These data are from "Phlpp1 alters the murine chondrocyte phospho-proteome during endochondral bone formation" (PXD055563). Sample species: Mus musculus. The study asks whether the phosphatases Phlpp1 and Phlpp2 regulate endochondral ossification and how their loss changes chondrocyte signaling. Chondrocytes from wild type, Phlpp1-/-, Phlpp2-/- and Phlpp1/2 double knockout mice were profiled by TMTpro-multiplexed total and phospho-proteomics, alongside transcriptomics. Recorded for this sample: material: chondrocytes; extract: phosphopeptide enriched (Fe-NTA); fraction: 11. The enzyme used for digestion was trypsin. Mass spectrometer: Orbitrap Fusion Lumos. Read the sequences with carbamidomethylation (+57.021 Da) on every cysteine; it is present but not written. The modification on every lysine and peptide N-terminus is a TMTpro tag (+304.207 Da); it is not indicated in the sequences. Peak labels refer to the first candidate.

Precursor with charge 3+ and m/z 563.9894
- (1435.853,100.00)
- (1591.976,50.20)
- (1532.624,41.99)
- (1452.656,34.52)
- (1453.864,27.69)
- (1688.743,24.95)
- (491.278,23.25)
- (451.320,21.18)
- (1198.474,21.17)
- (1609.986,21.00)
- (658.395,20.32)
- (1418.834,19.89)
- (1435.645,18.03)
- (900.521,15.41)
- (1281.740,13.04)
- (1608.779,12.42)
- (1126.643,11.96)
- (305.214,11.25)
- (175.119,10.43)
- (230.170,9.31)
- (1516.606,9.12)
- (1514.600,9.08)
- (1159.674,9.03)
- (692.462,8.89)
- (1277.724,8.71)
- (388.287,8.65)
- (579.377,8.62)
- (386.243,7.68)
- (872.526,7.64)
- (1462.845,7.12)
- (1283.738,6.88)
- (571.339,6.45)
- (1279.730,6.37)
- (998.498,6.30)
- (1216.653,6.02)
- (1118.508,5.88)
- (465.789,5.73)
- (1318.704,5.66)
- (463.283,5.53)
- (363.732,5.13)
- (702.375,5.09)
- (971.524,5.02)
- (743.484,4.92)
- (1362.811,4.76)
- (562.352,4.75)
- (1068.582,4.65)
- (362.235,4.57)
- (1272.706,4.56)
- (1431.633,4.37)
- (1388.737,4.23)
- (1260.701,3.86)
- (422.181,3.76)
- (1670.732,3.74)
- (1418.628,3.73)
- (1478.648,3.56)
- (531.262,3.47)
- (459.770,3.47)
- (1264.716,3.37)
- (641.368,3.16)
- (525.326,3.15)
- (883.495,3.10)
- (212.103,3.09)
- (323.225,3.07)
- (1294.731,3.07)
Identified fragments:
451.320 → y1 +K
579.377 → y2 +Q
692.462 → y3 +L
998.498 → b5
562.352 → y2-NH3
658.395 → b3-H3PO4
386.243 → b4-H3PO4++
900.521 → b5-H3PO4
571.339 → b7-H3PO4++
305.214 → intact tag
Match: RQS[Phospho]LELQK (0.90)
Modifications: phosphorylation on S3 | Formula: C58[13C]14H127N16[15N]4O23P | Calculated monoisotopic mass: 1688.9472 Da | Precursor error: -0.5 ppm | Matched intensity: 15% | Cleavages seen: 3 of 7 | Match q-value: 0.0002 | Taxon: Mus musculus | Order not shown by the fragments: R1-E5